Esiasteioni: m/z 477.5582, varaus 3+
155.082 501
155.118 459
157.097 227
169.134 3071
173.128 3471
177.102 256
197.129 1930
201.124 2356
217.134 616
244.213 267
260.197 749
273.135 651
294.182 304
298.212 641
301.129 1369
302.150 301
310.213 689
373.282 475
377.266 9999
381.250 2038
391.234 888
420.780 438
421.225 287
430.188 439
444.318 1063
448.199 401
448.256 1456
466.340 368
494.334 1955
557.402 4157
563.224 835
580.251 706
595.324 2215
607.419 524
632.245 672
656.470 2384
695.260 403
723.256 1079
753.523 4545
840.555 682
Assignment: HYFDC(+57.02)IFGPFK (confident)
Modified residues: carbamidomethylation on C5
Calculated monoisotopic mass: 1429.6489 Da
Precursor error: +2.7 ppm
Matched intensity: 18%
Bond coverage: 8 of 10
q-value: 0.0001
Taxon: Entamoeba histolytica
Precursor neutral mass: 1429.653 Da
Residues whose order the peaks leave open: H1-Y2, F10-K11
Explained peaks: y5 = 595.324, y4 = 448.256, b2 = 301.129, b5 = 723.256, y3 = 391.234, b4 = 563.224, a2 = 273.135, b3-H2O = 430.188, a5 = 695.260, b3 = 448.199, y2 = 294.182
Looks chimeric with: LSPVLAILK/2 at m/z 477.32, with b2 = 201.124, y2 = 260.197, y3 = 373.282, y4 = 444.318, y5 = 557.402, y6 = 656.470, y7 = 753.523, y8 = 840.555

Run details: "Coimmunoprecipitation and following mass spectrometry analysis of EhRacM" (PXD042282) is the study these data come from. Organism of origin: Entamoeba histolytica HM-1:IMSS. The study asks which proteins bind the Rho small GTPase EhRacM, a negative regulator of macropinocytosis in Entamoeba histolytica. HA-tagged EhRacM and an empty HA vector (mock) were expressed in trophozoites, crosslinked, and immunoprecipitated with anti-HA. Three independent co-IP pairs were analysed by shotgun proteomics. Sample conditions: strain: HM-1:IMSS; material: trophozoites; genotype: empty vector (pEhEx-HA mock); treatment: DSP crosslinking; medium: BIS medium; extract: anti-HA co-immunoprecipitation eluate. Proteins were proteolysed with trypsin. What were the spectra measured on? Orbitrap Fusion Lumos.